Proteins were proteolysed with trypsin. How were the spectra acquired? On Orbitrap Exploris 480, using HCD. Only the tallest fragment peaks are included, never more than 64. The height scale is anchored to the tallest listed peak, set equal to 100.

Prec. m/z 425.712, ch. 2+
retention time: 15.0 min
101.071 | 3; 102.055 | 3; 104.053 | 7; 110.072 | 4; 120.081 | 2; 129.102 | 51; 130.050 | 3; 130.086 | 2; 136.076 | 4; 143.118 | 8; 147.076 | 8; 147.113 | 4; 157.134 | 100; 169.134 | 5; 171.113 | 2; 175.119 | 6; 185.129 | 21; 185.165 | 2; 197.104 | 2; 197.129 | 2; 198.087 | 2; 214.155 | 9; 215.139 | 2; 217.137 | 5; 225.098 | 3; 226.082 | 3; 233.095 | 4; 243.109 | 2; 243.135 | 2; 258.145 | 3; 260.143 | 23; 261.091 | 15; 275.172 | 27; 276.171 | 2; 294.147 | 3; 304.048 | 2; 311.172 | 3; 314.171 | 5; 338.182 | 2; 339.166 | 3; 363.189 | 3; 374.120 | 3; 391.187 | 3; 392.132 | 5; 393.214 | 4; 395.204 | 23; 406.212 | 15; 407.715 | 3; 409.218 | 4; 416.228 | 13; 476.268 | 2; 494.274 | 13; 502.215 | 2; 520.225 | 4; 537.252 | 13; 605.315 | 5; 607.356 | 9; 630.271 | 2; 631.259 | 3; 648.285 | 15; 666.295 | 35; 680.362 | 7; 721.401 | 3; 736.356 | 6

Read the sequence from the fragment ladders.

The uncharged mass of the precursor at m/z 425.712 (2+) is 849.409 Da.

For the y series, read from the C-terminus and start from water plus a proton (19.018):
y1 147.076: +128.058 = Q
y2 275.172: +128.096 = K
y3 406.212: +131.040 = M
y4 537.252: +131.040 = M
y5 666.295: +129.043 = E
Remainder from the last y ion to MH+: 184.12 = a gap, perhaps A + L/I

Beginning at a proton (1.007), read the b ions from the N-terminus:
b2 185.129: +184.122 = a gap, perhaps A + L/I
b3 314.171: +129.042 = E

Partial sequence: [184.122]EMMKQ.

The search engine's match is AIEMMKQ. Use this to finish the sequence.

184.122 Da is AI, whose residues add up to 184.121.
Peptide mass: 849.409 Da (calculated).

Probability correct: 99%
Fragment matches:
imm. Q 101.07
imm. E 102.06
imm. M 104.05
y_1-NH3 130.05
y_1 147.08
a_2 157.13
b_2 185.13
internal-IE-CO 215.14
internal-EM-CO 233.10
internal-IE 243.14
y_2-NH3 258.15
internal-MK 260.14
internal-EM 261.09
y_2 275.17
b_3 314.17
internal-EMM-H2O 374.12
internal-EMM 392.13
y_3 406.21
y_4-NH3 520.23
y_4 537.25
y_5-H2O 648.29
y_5 666.30